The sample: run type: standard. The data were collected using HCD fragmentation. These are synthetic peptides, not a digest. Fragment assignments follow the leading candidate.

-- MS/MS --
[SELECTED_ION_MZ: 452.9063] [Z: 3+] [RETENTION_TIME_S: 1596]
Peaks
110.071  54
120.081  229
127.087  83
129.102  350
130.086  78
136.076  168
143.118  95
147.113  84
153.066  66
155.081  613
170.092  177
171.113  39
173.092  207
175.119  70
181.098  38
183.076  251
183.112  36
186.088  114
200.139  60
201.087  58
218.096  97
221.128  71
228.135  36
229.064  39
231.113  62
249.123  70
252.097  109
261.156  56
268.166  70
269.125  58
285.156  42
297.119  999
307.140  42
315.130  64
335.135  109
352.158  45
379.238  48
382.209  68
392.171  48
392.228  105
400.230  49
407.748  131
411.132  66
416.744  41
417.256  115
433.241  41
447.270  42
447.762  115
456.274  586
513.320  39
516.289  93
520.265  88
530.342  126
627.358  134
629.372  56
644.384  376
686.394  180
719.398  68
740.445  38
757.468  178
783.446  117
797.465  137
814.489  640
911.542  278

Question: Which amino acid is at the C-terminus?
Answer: K, that is, lysine.

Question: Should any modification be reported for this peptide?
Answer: The answer is no.

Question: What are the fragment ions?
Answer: 147.113 y1 +K, 261.156 y2 +N, 417.256 y3 +R, 530.342 y4 +I, 644.384 y5 +N, 757.468 y6 +L, 379.238 y6^2+, 814.489 y7 +G, 407.748 y7^2+, 911.542 y8 +P, 456.274 y8^2+, 201.087 b2 +EA, 315.130 b3 +N, 129.102 y1-18, 130.086 y1-17, 400.230 y3-17, 513.320 y4-17, 627.358 y5-17, 740.445 y6-17, 797.465 y7-17, 447.762 y8-17^2+, 183.076 b2-18, 297.119 b3-18, 173.092 a2, 127.087 PG-28 internal, 143.118 GL-28 internal, 155.081 PG internal, 171.113 GL internal, 186.088 AN internal, 200.139 LN-28 internal, 228.135 LN internal, 268.166 PGL internal, 285.156 GLN internal, 382.209 PGLN internal

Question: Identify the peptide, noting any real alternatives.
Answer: EANMPGLNIRNK
Confidence: 99%

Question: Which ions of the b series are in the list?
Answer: b2 and b3.

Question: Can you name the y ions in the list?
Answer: y1, y2, y3, y4, y5, y6, y7 and y8.